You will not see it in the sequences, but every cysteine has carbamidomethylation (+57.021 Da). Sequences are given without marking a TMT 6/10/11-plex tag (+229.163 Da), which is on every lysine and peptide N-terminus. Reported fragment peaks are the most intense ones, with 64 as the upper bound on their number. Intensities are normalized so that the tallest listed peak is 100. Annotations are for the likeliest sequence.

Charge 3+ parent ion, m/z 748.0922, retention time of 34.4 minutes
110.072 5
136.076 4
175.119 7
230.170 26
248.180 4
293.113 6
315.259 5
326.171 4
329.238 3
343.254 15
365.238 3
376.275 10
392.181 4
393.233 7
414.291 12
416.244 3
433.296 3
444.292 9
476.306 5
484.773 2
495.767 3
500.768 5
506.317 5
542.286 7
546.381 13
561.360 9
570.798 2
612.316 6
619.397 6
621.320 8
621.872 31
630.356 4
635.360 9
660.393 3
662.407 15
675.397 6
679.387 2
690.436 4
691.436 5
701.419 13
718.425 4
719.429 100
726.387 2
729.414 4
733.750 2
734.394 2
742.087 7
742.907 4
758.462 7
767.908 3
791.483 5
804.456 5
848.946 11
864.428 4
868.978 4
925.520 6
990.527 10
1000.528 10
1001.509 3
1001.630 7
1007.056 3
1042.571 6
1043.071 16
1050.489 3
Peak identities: 110.072 (immonium H), 136.076 (immonium Y), 230.170 (whole tag), 326.171 (int PDL), 365.238 (a1), 376.275 (y1), 393.233 (b1), 433.296 (y2), 500.768 (b6^2), 506.317 (b2), 546.381 (y3), 621.872 (y9^2), 635.360 (b3), 679.387 (y10^2), 734.394 (b10-17^2), 742.087 (parent-18^3), 742.907 (b10^2), 758.462 (y5), 804.456 (y12^2), 848.946 (b12^2), 868.978 (y13^2), 925.520 (y14^2), 1000.528 (b6)
Proposed sequence: YIEIHDINTRPDLGK (almost certain)
Modified residues: only the fixed ones
Elemental formula: C95[13C]8H166N24[15N]2O29
Bonds covered: 9 of 14
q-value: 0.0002
Observed mass: 2241.255 Da

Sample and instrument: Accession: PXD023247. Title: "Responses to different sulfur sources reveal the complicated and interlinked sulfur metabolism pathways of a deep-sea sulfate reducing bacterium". Source species: Oceanidesulfovibrio marinus. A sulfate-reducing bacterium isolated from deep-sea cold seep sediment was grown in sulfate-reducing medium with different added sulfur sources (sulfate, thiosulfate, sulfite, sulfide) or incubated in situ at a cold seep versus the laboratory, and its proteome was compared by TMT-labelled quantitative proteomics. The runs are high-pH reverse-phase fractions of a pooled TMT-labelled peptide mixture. The proteins were cleaved with trypsin. Acquired on Q Exactive Plus with HCD.